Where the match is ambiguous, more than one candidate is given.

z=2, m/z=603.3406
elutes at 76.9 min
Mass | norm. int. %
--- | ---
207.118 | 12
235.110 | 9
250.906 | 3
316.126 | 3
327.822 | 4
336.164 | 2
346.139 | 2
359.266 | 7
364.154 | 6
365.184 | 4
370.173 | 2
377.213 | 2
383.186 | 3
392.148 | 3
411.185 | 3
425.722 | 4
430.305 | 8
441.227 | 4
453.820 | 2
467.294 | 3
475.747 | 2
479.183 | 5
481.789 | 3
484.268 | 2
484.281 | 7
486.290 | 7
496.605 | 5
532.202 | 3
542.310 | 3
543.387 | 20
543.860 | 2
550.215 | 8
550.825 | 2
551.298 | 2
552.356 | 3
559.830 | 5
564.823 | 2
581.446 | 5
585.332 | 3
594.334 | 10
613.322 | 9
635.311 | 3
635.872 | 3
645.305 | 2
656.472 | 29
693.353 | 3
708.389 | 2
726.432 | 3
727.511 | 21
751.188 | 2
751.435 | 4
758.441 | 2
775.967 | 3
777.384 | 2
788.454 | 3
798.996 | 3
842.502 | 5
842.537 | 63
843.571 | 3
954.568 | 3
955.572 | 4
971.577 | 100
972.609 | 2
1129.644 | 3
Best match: SFEDALLAIVK
Chance of being right: 99%
Calculated monoisotopic mass: 1204.6703 Da
Precursor error: -3.1 ppm
Explained intensity: 67%
Source protein: Annexin A4 (ANXA4, P13214)
Residues: 231-241
Protein's organism: Bos taurus
Cleavage: one end was not made by the enzyme
Order not fixed by the main ion series: I9-K11
Marked peaks:
mz,ion
235.110,b(2)
346.139,b(3)-H2O
359.266,y(3)
364.154,b(3)
392.148,FED internal
430.305,y(4)
479.183,b(4)
486.290,y(9) 2+
532.202,b(5)-H2O
543.387,y(5)
550.215,b(5)
550.825,y(10)-H2O 2+
559.830,y(10) 2+
594.334,prec-H2O 2+
656.472,y(6)
727.511,y(7)
842.537,y(8)
954.568,y(9)-NH3
971.577,y(9)

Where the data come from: The analysed material came from Bos taurus. The digesting enzyme was trypsin. The mass spectrometer was timsTOF Pro.